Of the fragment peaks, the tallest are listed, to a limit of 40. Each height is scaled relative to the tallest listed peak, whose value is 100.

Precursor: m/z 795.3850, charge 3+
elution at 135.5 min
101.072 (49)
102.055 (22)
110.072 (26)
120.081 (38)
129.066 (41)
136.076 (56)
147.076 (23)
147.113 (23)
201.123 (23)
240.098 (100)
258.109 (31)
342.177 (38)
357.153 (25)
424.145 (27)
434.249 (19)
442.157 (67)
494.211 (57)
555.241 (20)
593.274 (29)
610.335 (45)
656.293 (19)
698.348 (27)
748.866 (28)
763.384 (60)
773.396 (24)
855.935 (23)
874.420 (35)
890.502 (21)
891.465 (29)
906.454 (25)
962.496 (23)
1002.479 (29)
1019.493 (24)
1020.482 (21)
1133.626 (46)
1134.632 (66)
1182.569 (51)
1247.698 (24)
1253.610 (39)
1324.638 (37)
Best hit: EQSDLTTLTAAAYQQGLVHSGGH
Chance of being right: 99%
Modifications: none; Calculated mass: 2383.1404 Da; Error: -3.0 ppm; Explained intensity: 62%; Bonds covered: 13 of 22; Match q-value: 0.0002; Protein match: G protein pathway suppressor 2 (GPS2, A0A8V0WZU1); Residues: 167-189; Protein's organism: Gallus gallus; Precursor neutral mass: 2383.133 Da; Specificity: one end was not made by the enzyme; Residues the ladder does not order: E1-Q2, S3-L5, T7-L8, G16-L17, S20-H23
Interpreted peaks: y4 (357.153), y5 (494.211), y6 (593.274), y8 (763.384), y10 (1019.493), y11 (1182.569), y12 (1253.610), y13 (1324.638), y14++ (698.348), y15++ (748.866), y17++ (855.935), y18++ (906.454), b2 (258.109), y9-NH3 (874.420), y10-NH3 (1002.479), b2-H2O (240.098), b4-H2O (442.157), b5-H2O (555.241), b6-H2O (656.293), a1 (102.055), immonium Q (101.072), immonium H (110.072), immonium Y (136.076)

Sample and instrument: Conditions of this sample: organism: Gallus gallus; fraction: high-pH fraction 7. Digestion of the proteins employed trypsin. These are HCD spectra acquired on Q Exactive.